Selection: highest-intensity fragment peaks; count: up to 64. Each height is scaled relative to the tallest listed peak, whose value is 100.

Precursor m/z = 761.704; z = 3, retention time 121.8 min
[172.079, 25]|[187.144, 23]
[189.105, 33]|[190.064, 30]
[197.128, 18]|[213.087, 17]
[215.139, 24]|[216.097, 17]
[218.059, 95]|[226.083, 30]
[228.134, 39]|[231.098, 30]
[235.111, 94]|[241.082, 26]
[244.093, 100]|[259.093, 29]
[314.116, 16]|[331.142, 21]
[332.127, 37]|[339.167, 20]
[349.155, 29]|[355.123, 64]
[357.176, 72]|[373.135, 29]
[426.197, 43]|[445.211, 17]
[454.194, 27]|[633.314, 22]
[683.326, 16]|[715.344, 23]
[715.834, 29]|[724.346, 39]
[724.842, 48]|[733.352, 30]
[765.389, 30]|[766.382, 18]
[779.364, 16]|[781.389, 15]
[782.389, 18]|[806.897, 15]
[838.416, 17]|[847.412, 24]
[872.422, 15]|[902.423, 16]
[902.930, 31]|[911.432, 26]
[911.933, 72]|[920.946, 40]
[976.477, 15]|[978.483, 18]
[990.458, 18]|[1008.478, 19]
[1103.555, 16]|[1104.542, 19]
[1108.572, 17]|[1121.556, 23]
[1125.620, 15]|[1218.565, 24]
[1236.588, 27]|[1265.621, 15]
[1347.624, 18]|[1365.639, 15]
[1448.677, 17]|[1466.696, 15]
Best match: EENVGLHQTLDQTLNELNCI
P(correct): 0.99
Competing matches: none
PTMs: none
Monoisotopic mass: 2282.0849 Da
Intensity explained: 68%
Bond coverage: 10 of 19
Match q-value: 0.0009
Fragment matches:
187.14	internal-TL-CO
190.06	internal-NC-CO
197.13	internal-TL-H2O
215.14	internal-TL
216.10	internal-EN-CO
218.06	internal-NC
226.08	internal-EN-H2O
228.13	internal-LN
231.10	a2
235.11	y2
241.08	b2-H2O
244.09	internal-EN
259.09	b2
331.14	y3-H2O
332.13	y3-NH3
349.16	y3
355.12	b3-H2O
357.18	internal-LDQ
373.14	b3
445.21	y4-NH3
454.19	b4-H2O
724.35	b13-H2O 2+
724.84	b13-NH3 2+
733.35	b13 2+
779.36	b7
781.39	b14-NH3 2+
902.42	y8-NH3
902.93	b16-NH3 2+
911.43	b16 2+
990.46	b9-H2O
1008.48	b9
1103.56	b10-H2O
1104.54	b10-NH3
1121.56	b10
1218.57	b11-H2O
1236.59	b11
1347.62	b12-NH3
1448.68	b13-NH3

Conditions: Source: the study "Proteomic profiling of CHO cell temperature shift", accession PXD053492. The sample was obtained from Cricetulus griseus. The proteins were cleaved with trypsin. Peptides were fragmented with HCD and the spectra were recorded on Orbitrap Eclipse.